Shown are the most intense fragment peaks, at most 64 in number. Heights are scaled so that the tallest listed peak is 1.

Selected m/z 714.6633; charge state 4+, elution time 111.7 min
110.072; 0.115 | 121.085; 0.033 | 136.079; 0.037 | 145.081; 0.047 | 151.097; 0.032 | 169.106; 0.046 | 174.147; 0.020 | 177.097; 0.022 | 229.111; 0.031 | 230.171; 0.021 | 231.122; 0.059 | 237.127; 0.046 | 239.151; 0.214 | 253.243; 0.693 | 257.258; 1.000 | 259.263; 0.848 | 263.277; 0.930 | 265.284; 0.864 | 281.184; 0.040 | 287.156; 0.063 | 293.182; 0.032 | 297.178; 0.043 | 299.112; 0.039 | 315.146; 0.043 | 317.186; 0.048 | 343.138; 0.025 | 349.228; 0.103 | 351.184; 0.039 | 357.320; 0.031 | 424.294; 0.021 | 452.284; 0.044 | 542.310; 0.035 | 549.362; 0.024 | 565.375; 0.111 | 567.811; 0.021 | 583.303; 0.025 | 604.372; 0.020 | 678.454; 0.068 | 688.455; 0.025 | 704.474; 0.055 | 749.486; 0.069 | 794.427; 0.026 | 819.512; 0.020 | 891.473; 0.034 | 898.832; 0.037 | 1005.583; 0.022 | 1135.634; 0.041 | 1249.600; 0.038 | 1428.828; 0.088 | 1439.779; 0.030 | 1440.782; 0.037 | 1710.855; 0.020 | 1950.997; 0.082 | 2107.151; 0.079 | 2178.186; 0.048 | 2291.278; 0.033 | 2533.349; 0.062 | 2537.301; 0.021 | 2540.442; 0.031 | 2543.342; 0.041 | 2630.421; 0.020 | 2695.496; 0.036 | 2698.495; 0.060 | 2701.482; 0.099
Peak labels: 704.474 = y3 +K(+304.21)PR, 819.512 = y4 +D, 1005.583 = y5 +W, 567.811 = y6(2+) +E, 2107.151 = y12, 2178.186 = y13 +A, 2291.278 = y14 +L, 452.284 = b1 +(+304.21)-F, 565.375 = b2 +I, 678.454 = b3 +L, 749.486 = b4 +A, 424.294 = a1
Ranking:
- (+304.21)-FILAPAK(+304.21)QEDEWDK(+304.21)PR [high]
Modified residues: a TMTpro tag on the N-terminus, a TMTpro tag on K7 and a TMTpro tag on K14; Formula: C113[13C]21H210N26[15N]6O35; Calculated mass: 2854.6163 Da; Error: +2.7 ppm; Backbone bonds with an ion: 8 of 15; Precursor neutral mass: 2854.624 Da; Residues the ladder does not order: P5-D10, K14-R16

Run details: Sampled organism(s): Cricetulus griseus. Sample details: run type: fraction series; strain: CHO-K1 GS; material: cells; extract: tryptic peptides, high pH reversed-phase fraction; fraction: fraction 4. Cleaved with trypsin. Instrument of acquisition: timsTOF Pro.